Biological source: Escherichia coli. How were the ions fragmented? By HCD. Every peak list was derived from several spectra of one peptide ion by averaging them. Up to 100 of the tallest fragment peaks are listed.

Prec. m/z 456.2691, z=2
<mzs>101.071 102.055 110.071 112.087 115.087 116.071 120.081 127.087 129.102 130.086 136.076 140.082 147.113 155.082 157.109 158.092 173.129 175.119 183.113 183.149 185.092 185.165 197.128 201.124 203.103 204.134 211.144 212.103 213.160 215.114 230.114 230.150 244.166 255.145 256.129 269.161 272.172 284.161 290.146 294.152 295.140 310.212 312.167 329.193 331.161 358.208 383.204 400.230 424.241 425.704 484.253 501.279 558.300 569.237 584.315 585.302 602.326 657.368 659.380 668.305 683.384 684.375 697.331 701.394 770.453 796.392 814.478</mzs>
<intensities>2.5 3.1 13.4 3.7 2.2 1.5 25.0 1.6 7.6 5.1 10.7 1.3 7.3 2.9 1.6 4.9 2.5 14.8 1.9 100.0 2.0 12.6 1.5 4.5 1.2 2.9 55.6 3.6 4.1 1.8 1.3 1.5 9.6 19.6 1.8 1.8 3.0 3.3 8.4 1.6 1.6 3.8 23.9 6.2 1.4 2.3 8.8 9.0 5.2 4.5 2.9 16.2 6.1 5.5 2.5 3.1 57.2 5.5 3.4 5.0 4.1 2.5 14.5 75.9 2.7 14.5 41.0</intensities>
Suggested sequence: PLVTTAGPR (99%)
Modified residues: none | Chemical formula: C40H70N12O12 | Bond coverage: 8 of 8 | Source protein: Uncharacterized lipoprotein YdcL (ydcL, P64451) | Residues: 110-118
Explained peaks:
183.149  a_2
701.394  y_7
602.326  y_6
211.144  b_2
814.478  y_8
312.167  y_3-NH3
255.145  y_2-NH3
501.279  y_5
175.119  y_1
185.165  int(LV-CO)
400.230  y_4
383.204  y_4-NH3
329.193  y_3
158.092  y_1-NH3
201.124  int(VT)
683.384  y_7-H2O
213.160  int(LV)
310.212  b_3
112.087  immonium R-NH3
212.103  int(TAG-H2O)
585.302  y_6-NH3
272.172  y_2
155.082  int(GP)
484.253  y_5-NH3
584.315  y_6-H2O
173.129  int(VT-CO)
684.375  y_7-NH3
185.092  int(TT-H2O)
183.113  int(VT-H2O)
127.087  int(GP-CO)
157.109  y_1-H2O
331.161  int(TTAG)
230.114  int(TAG)
203.103  int(TT)